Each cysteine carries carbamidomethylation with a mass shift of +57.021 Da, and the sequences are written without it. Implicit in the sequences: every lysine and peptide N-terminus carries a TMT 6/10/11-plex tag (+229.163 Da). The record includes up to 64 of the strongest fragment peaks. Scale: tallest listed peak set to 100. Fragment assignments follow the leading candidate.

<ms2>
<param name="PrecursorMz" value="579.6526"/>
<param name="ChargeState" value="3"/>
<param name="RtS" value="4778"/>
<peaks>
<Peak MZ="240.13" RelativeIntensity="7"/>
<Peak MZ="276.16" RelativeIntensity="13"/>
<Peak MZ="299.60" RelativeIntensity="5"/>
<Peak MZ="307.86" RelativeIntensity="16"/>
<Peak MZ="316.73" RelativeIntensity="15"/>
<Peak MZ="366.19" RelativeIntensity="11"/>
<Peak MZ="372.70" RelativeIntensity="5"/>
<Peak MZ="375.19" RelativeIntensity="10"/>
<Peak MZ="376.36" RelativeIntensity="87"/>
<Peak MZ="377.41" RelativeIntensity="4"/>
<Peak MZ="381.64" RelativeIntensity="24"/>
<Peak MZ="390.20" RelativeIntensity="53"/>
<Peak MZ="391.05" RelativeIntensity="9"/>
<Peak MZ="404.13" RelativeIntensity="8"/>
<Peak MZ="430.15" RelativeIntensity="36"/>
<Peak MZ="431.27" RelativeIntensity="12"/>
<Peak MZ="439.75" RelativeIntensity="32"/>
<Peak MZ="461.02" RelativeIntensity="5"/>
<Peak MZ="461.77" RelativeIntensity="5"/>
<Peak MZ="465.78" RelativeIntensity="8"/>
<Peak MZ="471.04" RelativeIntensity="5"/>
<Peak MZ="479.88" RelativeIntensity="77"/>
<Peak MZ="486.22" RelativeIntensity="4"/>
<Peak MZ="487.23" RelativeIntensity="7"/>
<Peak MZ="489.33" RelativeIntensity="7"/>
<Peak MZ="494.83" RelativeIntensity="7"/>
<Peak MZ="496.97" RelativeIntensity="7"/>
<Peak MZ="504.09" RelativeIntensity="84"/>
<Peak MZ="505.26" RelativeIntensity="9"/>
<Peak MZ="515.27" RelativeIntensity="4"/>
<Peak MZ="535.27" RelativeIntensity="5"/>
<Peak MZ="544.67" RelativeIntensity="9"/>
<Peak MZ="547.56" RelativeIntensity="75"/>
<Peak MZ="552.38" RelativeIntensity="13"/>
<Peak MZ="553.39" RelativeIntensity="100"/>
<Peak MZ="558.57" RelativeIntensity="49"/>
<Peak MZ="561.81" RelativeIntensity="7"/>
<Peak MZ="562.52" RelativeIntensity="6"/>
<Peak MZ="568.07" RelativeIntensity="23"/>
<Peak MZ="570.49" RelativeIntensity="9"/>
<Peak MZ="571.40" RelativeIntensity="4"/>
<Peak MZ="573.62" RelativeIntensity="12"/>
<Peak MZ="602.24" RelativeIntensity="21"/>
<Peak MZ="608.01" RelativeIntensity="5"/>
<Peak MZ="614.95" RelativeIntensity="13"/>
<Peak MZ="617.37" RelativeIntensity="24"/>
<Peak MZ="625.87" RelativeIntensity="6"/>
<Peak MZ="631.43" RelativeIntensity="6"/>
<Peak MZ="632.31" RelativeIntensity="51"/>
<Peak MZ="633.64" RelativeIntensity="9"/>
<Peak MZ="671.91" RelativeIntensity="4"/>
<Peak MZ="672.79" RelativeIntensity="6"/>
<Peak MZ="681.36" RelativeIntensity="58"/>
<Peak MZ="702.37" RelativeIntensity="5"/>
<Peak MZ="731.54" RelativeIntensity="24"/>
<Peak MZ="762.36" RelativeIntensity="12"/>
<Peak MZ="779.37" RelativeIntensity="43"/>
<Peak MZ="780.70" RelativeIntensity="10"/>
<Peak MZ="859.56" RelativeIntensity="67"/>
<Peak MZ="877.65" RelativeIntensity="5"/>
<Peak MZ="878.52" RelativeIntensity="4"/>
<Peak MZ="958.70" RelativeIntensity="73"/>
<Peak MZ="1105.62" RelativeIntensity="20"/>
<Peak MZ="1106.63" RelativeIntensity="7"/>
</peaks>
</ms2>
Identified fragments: 376.36: y1 +K, 632.31: y3 +QQ, 316.73: y3^2+, 779.37: y4 +M[Oxidation], 390.20: y4^2+, 439.75: y5^2+ +V, 504.09: y6^2+ +Q, 489.33: b3 +AMG, 602.24: b4 +I, 731.54: b5 +E, 366.19: b5^2+, 859.56: b6 +Q, 430.15: b6^2+, 958.70: b7 +V, 479.88: b7^2+, 1105.62: b8 +M[Oxidation], 553.39: b8^2+, 617.37: b9^2+ +Q, 681.36: b10^2+ +Q, 762.36: y4-17, 377.41: y1 13C, 1106.63: b8 13C
Rank 1: AMGIEQVM[Oxidation]QQK
Confidence: confident
Other contenders: nothing close
Modifications: oxidation on M8; Formula: C68[13C]8H131N17[15N]2O22S2; Mass error: -0.4 ppm; Bond coverage: 8 of 10; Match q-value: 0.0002; From protein: Eukaryotic translation initiation factor 5A (PAPYR_5314, A0ABQ8UHU4); Location: 148-158; Organism: Paratrimastix pyriformis; Observed mass: 1735.936 Da; Residues whose order the peaks leave open: A1-G3

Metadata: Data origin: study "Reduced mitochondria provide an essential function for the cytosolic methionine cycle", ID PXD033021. The sample analysed here came from Paratrimastix pyriformis. Sample conditions: material: cells; tmt channels: differential centrifugation subcellular fractions (LOPIT). Proteins were digested with trypsin. Spectra from Orbitrap Fusion, fragmentation method CID. Expect fragment mass errors of up to 0.5 m/z.